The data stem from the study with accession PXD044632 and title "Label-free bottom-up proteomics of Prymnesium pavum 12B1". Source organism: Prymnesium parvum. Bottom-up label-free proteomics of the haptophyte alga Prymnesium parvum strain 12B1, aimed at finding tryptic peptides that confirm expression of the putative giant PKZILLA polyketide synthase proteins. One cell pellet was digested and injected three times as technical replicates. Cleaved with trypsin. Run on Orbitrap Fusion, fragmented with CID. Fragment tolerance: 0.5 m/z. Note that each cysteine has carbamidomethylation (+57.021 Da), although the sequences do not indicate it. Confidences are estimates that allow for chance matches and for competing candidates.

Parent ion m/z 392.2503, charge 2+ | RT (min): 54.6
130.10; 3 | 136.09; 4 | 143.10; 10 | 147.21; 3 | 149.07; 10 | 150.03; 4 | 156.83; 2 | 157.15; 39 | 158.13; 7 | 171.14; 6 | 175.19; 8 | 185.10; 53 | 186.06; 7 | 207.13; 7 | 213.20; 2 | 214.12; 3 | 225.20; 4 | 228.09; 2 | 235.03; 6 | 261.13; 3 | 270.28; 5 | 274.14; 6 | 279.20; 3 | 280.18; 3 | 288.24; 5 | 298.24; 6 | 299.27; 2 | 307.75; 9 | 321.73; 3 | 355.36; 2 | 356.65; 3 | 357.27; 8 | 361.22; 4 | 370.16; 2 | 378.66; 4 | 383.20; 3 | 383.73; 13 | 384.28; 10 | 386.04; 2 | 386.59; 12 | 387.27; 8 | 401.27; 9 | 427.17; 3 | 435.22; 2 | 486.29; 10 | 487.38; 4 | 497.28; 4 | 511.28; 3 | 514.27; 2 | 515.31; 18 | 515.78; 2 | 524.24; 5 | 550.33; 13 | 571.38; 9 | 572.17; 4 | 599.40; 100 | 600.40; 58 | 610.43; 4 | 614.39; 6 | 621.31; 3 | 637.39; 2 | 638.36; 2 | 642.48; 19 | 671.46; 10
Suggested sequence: ALLEPIK [confident, 99%]
Molecular formula: C37H66N8O10
Monoisotopic mass: 782.4902 Da
Precursor error: -5.3 ppm
Share of listed intensity explained: 41%
Bond coverage: 5 of 6
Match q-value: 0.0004
Observed mass: 782.486 Da
Stretches of unproven order: A1-L2
Annotation:
- y1+ +K, 147.21
- y3+ +PI, 357.27
- y4+ +E, 486.29
- y5+ +L, 599.40
- b2+ +AL, 185.10
- b3+ +L, 298.24
- b4+ +E, 427.17
- b5+ +P, 524.24
- b6+ +I, 637.39
- y1-NH3+, 130.10
- b3-H2O+, 280.18
- a2+, 157.15
- a3+, 270.28
- y4+ 13C, 487.38